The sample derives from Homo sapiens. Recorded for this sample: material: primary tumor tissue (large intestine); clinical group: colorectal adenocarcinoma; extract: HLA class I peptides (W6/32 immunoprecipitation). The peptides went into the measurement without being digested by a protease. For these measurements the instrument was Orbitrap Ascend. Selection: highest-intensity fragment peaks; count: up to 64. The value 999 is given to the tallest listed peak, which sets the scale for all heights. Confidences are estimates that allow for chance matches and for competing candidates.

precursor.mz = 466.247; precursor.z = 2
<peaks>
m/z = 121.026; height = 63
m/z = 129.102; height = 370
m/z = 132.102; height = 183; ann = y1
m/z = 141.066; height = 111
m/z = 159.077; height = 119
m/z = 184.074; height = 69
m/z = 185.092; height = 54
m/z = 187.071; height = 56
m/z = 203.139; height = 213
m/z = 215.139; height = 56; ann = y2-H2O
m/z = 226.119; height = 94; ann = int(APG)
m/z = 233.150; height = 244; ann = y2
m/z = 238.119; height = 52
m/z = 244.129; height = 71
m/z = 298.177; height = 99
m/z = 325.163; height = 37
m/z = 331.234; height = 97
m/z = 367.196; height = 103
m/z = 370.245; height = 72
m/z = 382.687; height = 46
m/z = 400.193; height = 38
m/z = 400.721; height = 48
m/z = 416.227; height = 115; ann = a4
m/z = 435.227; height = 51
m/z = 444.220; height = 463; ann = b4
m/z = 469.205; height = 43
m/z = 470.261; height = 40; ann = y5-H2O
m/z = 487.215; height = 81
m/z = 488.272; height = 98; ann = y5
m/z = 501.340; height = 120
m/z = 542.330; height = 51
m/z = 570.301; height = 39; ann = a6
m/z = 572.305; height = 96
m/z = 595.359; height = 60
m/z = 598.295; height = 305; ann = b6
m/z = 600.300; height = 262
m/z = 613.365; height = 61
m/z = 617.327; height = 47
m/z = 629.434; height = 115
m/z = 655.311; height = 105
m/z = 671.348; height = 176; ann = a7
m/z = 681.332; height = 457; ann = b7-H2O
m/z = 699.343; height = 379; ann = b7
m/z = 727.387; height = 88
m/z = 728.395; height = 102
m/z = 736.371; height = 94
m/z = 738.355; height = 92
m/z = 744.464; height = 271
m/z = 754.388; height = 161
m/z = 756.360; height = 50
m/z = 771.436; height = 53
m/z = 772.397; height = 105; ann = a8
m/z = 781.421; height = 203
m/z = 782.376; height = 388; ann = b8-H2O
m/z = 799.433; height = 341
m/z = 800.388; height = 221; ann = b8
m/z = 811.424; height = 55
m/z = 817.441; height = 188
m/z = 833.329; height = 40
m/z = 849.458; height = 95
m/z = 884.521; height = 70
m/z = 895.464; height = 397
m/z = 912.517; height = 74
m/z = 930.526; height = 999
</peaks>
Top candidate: RDTAPGTTL - 99%
Calculated mass: 930.4771 Da
Intensity explained: 35%
From protein: Forkhead box protein Q1 (FOXQ1, Q9C009)
Position in protein: 287-295
Taxon: Homo sapiens
Observed mass: 930.479 Da